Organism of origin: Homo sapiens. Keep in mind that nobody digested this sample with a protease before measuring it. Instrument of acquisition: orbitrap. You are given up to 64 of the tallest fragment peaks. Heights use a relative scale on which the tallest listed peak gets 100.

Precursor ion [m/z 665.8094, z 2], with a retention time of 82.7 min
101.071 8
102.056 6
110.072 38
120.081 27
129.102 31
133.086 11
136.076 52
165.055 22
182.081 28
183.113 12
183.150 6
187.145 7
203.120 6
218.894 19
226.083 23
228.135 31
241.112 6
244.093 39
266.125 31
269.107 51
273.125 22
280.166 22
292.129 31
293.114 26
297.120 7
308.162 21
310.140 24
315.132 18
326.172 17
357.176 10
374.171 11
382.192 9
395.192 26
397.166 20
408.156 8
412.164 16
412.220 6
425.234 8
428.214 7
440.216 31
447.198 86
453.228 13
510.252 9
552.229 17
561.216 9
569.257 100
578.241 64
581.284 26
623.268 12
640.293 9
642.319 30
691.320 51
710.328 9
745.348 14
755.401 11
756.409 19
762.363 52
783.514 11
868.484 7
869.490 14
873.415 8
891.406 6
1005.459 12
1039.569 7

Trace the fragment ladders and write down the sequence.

The neutral mass of the precursor (m/z 665.8094, 2+) is 1329.604 Da.

y ions read from the C-terminal end; the starting point is water plus a proton (19.018):
y1 182.081: +163.063 = Y
y2 310.140: +128.059 = Q
y3 447.198: +137.058 = H
y4 578.241: +131.043 = M
y5 691.320: +113.079 = L/I
y6 762.363: +71.043 = A
y7 891.406: +129.043 = E
Mass difference, last y ion to MH+: 439.21 = residues left unassigned

b ladder (N-terminus first), start = proton (1.007):
b? 326.172: +325.165 = residues left unassigned
b? 440.216: +114.044 = N
b? 569.257: +129.041 = E
b? 640.293: +71.036 = A

Together the steps give {325.165}NEALMHQY, with each open stretch written as its mass. Any L could be I.

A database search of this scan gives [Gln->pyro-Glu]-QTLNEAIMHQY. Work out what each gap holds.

325.165: [Gln->pyro-Glu]-QTL, 325.164 by calculation
Total: 1329.602 Da calculated, 1329.604 Da from the precursor.

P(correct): 99%
Peak annotations: 182.081 y1+, 310.140 y2+, 447.198 y3+, 578.241 y4+, 691.320 y5+, 762.363 y6+, 891.406 y7+, 326.172 b3+, 440.216 b4+, 569.257 b5+, 640.293 b6+, 292.129 y2-H2O+, 293.114 y2-NH3+, 561.216 y4-NH3+, 308.162 b3-H2O+, 552.229 b5-NH3+, 623.268 b6-NH3+, 412.220 a4+, 226.083 int NE-H2O, 228.135 int LN, 241.112 int MH-CO, 244.093 int NE, 266.125 int HQ, 269.107 int MH, 297.120 int NEA-H2O, 315.132 int NEA, 357.176 int LNE, 382.192 int IMH, 397.166 int MHQ, 428.214 int LNEA, 453.228 int AIMH, 510.252 int IMHQ, 101.071 imm. Q, 102.056 imm. E, 110.072 imm. H, 136.076 imm. Y